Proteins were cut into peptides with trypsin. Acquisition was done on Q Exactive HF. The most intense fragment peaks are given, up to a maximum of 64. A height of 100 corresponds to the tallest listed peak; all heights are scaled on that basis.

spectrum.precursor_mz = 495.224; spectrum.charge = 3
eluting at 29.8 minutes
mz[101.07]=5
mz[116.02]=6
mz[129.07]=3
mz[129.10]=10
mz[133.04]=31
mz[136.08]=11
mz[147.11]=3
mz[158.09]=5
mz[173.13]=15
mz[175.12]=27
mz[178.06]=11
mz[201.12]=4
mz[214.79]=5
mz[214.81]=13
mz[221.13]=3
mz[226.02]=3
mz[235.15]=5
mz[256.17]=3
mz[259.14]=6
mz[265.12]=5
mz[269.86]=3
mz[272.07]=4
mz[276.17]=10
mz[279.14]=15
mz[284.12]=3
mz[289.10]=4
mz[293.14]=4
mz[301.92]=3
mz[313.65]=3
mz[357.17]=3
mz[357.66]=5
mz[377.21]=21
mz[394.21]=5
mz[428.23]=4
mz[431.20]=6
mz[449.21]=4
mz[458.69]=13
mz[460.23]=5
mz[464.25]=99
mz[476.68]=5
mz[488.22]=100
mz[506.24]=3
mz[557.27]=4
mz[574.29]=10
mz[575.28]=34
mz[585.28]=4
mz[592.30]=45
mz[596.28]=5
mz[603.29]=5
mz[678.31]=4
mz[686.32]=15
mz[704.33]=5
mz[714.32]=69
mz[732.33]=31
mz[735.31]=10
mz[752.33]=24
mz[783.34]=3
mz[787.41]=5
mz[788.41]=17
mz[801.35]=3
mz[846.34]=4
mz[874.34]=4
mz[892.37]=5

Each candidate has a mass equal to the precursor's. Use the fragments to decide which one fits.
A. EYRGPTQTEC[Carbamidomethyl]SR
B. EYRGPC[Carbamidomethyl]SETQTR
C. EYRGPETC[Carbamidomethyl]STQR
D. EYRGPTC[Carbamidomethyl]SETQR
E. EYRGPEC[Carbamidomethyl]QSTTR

E, i.e. EYRGPEC[Carbamidomethyl]QSTTR. The b and y ions that match come to 6 for A, 6 for B, 7 for C, 6 for D and 12 for E.

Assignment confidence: very strong
Ion assignments: 488.22 is b4-H2O, 464.25 is y4, 714.32 is b6-H2O, 592.30 is y5, 575.28 is y5-NH3, 133.04 is Imm-C(cam), 732.33 is b6, 175.12 is y1, 752.33 is y6, 377.21 is y3, 136.08 is Imm-Y, 574.29 is y5-H2O, 276.17 is y2, 735.31 is y6-NH3, 259.14 is y2-NH3, 431.20 is b3-H2O, 265.12 is a2, 596.28 is y10^2+, 603.29 is b5, 357.66 is b6-H2O^2+, 101.07 is Imm-Q, 158.09 is y1-NH3, 892.37 is b7, 293.14 is b5-H2O^2+, 449.21 is b3, 289.10 is int(C[Carbamidomethyl]Q), 585.28 is b5-H2O, 284.12 is int(GPE), 506.24 is b4